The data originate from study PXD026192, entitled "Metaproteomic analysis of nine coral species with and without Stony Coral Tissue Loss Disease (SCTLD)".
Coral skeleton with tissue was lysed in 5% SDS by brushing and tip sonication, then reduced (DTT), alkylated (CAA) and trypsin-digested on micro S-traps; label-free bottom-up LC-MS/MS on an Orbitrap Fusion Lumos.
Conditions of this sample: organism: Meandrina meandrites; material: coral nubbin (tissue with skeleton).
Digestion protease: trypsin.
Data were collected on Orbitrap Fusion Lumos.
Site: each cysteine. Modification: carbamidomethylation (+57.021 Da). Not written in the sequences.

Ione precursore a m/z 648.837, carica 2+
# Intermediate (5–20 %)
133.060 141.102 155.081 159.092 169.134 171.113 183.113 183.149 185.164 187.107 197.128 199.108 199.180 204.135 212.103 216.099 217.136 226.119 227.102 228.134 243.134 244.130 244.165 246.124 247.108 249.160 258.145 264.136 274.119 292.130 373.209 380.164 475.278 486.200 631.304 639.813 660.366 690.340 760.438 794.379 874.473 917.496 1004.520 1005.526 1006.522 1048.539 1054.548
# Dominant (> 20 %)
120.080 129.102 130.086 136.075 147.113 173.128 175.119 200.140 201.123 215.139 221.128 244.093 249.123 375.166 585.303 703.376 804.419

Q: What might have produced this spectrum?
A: TFMITGANSGIGK
Confidence: high
Not ruled out: none close

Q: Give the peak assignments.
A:
m/z 147.113: y1
m/z 204.135: y2
m/z 703.376: y8
m/z 804.419: y9
m/z 917.496: y10
m/z 1048.539: y11
m/z 249.123: b2
m/z 380.164: b3
m/z 129.102: y1-18
m/z 130.086: y1-17
m/z 187.107: y2-17
m/z 221.128: a2
m/z 228.134: GIG internal
m/z 258.145: SGI internal
m/z 120.080: immonium F

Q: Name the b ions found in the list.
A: b2 and b3.

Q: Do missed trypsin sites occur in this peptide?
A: No.

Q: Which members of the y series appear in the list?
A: y1, y2, y8, y9, y10 and y11.